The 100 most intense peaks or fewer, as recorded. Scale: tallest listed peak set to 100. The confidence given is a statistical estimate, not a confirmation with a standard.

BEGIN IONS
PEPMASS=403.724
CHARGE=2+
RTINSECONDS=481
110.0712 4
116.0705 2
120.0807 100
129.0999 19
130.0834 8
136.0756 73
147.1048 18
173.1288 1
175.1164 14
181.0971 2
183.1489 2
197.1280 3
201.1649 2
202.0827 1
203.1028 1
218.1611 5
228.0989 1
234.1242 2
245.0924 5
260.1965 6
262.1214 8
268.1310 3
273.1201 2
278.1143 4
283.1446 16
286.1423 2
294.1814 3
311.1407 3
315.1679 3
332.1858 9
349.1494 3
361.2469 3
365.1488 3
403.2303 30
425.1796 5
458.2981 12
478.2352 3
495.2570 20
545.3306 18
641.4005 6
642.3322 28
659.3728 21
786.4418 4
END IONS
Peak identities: immonium F 120.0807, int. NS 202.0827, a2 234.1242, b2-NH3 245.0924, y2 260.1965, b2 262.1214, int. SPT-H2O 268.1310, int. SPT 286.1423, b3 349.1494, y3 361.2469, y4 458.2981, y5 545.3306, b6-H2O 642.3322, y6 659.3728
Top hit: FNSPTIK [confident]
Mods: none
Calculated monoisotopic mass: 805.4334 Da
Cleavages seen: 5 of 6
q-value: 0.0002
Measured neutral mass: 805.433 Da
Residues whose order the peaks leave open: I6-K7

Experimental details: Digest: trypsin.